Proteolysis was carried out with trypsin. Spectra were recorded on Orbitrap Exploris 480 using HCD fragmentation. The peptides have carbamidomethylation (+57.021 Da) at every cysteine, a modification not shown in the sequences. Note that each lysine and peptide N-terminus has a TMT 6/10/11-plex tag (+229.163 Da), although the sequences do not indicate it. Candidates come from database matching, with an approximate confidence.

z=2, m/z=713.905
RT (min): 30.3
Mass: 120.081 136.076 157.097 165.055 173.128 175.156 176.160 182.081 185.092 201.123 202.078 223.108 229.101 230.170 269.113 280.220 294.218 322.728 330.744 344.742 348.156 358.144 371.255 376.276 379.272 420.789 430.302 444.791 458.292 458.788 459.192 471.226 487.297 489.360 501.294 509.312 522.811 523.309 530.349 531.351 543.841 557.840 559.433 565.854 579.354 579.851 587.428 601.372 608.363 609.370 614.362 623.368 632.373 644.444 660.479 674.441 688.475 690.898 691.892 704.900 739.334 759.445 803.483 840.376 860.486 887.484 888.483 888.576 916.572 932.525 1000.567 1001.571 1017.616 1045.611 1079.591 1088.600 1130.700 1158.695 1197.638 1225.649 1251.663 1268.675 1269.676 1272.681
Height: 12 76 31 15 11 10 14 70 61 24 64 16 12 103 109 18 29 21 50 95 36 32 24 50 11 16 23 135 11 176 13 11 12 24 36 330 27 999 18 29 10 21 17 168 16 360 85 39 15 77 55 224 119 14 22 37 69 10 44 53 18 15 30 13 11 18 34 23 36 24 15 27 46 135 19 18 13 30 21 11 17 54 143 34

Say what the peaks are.
136.076 -> imm Y, 173.128 -> int LS-CO, 182.081 -> y1, 201.123 -> int LS, 229.101 -> int PM, 230.170 -> tag ion, 269.113 -> y2, 358.144 -> int PME, 458.788 -> b4(2+), 459.192 -> int TPME, 471.226 -> int PMEL, 523.309 -> b5(2+), 559.433 -> a1, 579.851 -> b6(2+), 587.428 -> b1, 614.362 -> b7-H2O(2+), 623.368 -> b7(2+), 660.479 -> a2, 688.475 -> b2, 704.900 -> precursor-H2O(2+), 739.334 -> y6, 840.376 -> y7, 888.576 -> a4, 916.572 -> b4, 1017.616 -> a5, 1045.611 -> b5, 1130.700 -> a6, 1158.695 -> b6

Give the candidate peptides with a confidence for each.
KTPMELSY, 0.98